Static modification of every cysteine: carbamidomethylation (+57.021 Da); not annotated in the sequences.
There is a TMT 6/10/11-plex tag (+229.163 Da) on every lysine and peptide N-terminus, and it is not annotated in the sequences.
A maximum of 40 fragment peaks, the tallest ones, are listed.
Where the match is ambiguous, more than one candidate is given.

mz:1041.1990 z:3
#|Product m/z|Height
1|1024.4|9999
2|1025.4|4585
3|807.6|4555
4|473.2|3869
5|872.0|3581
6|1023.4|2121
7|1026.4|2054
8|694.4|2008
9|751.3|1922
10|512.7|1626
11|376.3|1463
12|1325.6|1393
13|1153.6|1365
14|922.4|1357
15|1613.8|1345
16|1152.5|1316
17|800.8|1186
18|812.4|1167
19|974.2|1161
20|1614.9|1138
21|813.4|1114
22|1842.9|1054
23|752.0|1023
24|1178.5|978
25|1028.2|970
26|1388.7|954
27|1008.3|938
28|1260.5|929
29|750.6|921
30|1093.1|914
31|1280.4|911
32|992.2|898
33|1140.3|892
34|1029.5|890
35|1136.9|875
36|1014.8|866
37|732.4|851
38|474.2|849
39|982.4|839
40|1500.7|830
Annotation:
y1: 376.3
y2: 473.2
y2+i: 474.2
y7(2+): 512.7
b9(2+): 694.4
b11(2+): 807.6
y5: 812.4
b12(2+): 872.0
b6: 982.4
y7: 1024.4
y7+i: 1025.4
y8: 1152.5
b20(2+): 1325.6
b10: 1500.7
b11: 1613.8
b11+i: 1614.9
Likeliest peptide: EFFVDDFEELLEVQQPDPNQPK (0.90)
Monoisotopic mass: 3120.5697 Da
Mass error: +1.7 ppm
Intensity explained: 60%
Cleavages seen: 10 of 21
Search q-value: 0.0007

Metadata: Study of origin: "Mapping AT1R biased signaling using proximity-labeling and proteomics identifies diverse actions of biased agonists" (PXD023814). Source organism: Homo sapiens. Conditions of this sample: material: cells (streptavidin-enriched proximity-labeled proteins); genotype: doxycycline-inducible AT1R-APEX overexpression; extract: biotin-streptavidin enrichment; method: TMT multiplexed labeling, Orbitrap. The proteins were cleaved with trypsin. Fragmented by CID. Fragments were measured at unit resolution, so match them within 0.5 m/z.